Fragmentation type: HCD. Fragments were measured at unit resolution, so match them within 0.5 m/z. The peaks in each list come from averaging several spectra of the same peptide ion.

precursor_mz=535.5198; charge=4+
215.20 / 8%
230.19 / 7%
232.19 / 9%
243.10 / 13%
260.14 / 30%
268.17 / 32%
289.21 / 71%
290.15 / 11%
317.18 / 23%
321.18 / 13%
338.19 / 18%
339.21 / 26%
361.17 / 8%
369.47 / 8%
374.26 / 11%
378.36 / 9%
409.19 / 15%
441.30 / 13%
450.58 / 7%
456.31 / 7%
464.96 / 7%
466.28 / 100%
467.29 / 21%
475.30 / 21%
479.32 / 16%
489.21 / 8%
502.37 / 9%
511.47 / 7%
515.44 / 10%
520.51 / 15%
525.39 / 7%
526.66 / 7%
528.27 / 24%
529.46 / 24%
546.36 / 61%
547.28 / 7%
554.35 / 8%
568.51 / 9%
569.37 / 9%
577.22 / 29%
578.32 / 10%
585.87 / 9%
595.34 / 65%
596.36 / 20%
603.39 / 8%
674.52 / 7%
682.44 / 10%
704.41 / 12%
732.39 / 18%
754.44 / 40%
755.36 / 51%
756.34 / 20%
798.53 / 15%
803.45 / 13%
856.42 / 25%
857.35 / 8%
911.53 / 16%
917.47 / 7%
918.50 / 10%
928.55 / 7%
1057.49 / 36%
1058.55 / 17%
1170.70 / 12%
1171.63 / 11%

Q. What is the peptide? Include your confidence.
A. MQTQKPTLELLTC[Carbamidomethyl]EGAYR
Reliability: 0.99

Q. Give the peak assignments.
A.
m/z 232.19: a2
m/z 243.10: b2-NH3
m/z 260.14: b2
m/z 321.18: y2-NH3
m/z 338.19: y2
m/z 361.17: b3
m/z 378.36: y6++
m/z 409.19: y3
m/z 464.96: b8++
m/z 466.28: y4
m/z 467.29: y4 iso1
m/z 489.21: b4
m/z 520.51: b9-H2O++
m/z 585.87: b10++
m/z 595.34: y5
m/z 596.36: y5 iso1
m/z 704.41: y12-H2O++
m/z 755.36: y6
m/z 756.34: y6 iso1
m/z 856.42: y7
m/z 857.35: y7 iso1
m/z 911.53: b8-NH3
m/z 928.55: b8
m/z 1057.49: b9
m/z 1058.55: b9 iso1
m/z 1170.70: b10
m/z 1171.63: b10 iso1

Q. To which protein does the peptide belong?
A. Anthranilate synthase component 1 (trpE, P00895), residues 1 to 18.

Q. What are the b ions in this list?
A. b2, b3, b4, b8, b9 and b10.

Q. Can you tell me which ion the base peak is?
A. That's y4 at m/z 466.28, in other words the last 4 residues (GAYR), charge 1+.